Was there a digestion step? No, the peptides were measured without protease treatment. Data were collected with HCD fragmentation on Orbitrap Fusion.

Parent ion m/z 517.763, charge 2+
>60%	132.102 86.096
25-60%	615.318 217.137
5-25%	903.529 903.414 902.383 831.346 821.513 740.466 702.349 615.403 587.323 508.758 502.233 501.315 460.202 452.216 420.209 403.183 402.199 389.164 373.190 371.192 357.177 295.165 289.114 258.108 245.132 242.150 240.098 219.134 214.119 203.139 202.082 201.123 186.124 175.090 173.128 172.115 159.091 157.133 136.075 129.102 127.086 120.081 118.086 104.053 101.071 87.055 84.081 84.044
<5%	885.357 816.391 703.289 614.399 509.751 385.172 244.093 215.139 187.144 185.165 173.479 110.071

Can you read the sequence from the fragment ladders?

Precursor record: m/z 517.763 | charge 2+ | neutral mass 1033.511 Da.

Stepping through the y ions from the C-terminus, beginning from water plus a proton (19.018):
y1 132.102: +113.084 = L/I
y2 219.134: +87.032 = S
y4 420.209: +201.075 = a mass that would fit N + S
Remaining mass between the last y ion and MH+: 614.31 = a gap, not read here

For the b series, read from the N-terminus and start from a proton (1.007):
b2 245.132: +244.125 = a mass that would fit F + P, or L/I + M
b3 373.190: +128.058 = Q
b4 502.233: +129.043 = E
b5 615.318: +113.085 = L/I
b6 702.349: +87.031 = S
b7 816.391: +114.042 = N
What is left from the last b ion to MH+ less water: 200.12 = a mass that would fit L/I + S, or T + V

Result: [244.125 Da]QELSNSL, incomplete where a mass is shown. L is written for L/I.

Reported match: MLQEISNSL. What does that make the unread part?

ML weighs 244.125, for the gap of 244.125.
Total: 1033.511 Da calculated, 1033.511 Da from the precursor.

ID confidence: 99%
Fragment matches: 84.04 E-H2O immonium, 86.10 L/I immonium, 87.06 N immonium, 101.07 Q immonium, 104.05 M immonium, 132.10 y1+, 201.12 y2-H2O+, 202.08 internal SN, 217.14 a2+, 219.13 y2+, 240.10 internal QE-H2O, 242.15 internal LQ, 245.13 b2+, 258.11 internal QE, 289.11 internal SNS, 371.19 internal LQE, 373.19 b3+, 402.20 y4-H2O+, 403.18 y4-NH3+, 420.21 y4+, 502.23 b4+, 508.76 parent-H2O++, 587.32 a5+, 615.32 b5+, 702.35 b6+, 816.39 b7+
Likely co-fragmented peptide: AMWANEQAL, 2+, precursor 517.24. Ions: 203.14 y2+, 389.16 b3+, 460.20 b4+, 703.29 b6+, 831.35 b7+, 902.38 b8+